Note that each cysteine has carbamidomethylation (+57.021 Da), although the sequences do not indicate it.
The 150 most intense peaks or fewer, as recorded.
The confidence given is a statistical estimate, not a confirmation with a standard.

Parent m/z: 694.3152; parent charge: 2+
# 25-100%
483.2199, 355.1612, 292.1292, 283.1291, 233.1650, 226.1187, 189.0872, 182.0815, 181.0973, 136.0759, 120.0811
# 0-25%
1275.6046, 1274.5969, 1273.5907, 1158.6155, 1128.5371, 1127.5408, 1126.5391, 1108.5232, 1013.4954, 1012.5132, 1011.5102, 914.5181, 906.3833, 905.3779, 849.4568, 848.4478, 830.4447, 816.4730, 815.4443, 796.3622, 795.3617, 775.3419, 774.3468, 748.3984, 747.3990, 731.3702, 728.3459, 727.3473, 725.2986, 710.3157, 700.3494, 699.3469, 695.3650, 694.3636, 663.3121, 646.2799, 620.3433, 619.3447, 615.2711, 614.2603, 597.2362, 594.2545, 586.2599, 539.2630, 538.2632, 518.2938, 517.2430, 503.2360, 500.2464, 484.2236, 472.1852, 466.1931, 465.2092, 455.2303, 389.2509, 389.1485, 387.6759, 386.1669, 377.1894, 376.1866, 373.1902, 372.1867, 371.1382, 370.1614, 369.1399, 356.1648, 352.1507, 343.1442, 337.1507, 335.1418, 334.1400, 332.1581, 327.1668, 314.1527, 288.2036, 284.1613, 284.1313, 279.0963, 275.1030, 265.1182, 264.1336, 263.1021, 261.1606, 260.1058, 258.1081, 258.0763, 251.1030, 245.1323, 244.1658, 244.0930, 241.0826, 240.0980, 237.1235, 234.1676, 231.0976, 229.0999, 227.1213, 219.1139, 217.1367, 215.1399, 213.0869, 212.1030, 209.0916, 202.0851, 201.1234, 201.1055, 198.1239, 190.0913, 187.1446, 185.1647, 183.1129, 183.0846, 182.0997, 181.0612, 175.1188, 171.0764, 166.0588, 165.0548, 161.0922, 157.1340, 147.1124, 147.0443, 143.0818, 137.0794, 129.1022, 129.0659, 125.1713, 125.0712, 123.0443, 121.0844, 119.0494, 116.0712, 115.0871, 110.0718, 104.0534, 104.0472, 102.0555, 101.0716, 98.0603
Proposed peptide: YQPQEQMLSTY 99%
Calculated monoisotopic mass: 1386.6126 Da
Matched intensity: 42%
Observed mass: 1386.616 Da
Order not shown by the fragments: Y1-Q2, P3-Q4
Peak labels: 182.0815 -> y(1); 283.1291 -> y(2); 370.1614 -> y(3); 292.1292 -> b(2); 517.2430 -> b(4); 646.2799 -> b(5); 774.3468 -> b(6); 905.3779 -> b(7); 265.1182 -> y(2)-H2O; 352.1507 -> y(3)-H2O; 275.1030 -> b(2)-NH3; 264.1336 -> a(2); 337.1507 -> internal-PQE-H2O; 355.1612 -> internal-PQE; 371.1382 -> internal-EQM-H2O; 373.1902 -> internal-QML; 386.1669 -> internal-QEQ; 389.1485 -> internal-EQM; 483.2199 -> internal-QPQE; 614.2603 -> internal-PQEQM; 727.3473 -> internal-PQEQML; 101.0716 -> Q immonium; 102.0555 -> E immonium; 104.0534 -> M immonium; 136.0759 -> Y immonium; 137.0794 -> Y immonium iso1; 183.0846 -> y(1) iso1; 284.1313 -> y(2) iso1; 356.1648 -> internal-PQE iso1; 484.2236 -> internal-QPQE iso1; 728.3459 -> internal-PQEQML iso1; 906.3833 -> b(7) iso1

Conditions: The proteins underwent trypsin digestion. Fragmentation used: HCD.